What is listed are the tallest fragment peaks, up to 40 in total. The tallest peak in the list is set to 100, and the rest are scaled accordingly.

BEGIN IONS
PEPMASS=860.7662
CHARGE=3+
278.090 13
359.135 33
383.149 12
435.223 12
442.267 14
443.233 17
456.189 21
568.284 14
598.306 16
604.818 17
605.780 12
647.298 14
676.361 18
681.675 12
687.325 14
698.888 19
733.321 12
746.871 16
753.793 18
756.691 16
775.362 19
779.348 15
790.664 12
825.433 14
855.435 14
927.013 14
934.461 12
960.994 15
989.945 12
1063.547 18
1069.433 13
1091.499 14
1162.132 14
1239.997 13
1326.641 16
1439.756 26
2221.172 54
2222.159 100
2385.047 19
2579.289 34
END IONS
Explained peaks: 676.361 (y13^2+); 2222.159 (y21); 359.135 (b3 +C[Carbamidomethyl]PT); 456.189 (b4 +P)
Sequence: C[Carbamidomethyl]PTPPMMTLISVGGQHQGVFGLPR, low, 60%
Observed mass: 2579.277 Da

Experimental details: Species of origin: Mus musculus. The proteins underwent trypsin digestion. The instrument in this experiment was timsTOF Pro. Peaks come from MaxQuant's processed lists, in which most multiply charged fragments are given as 1+.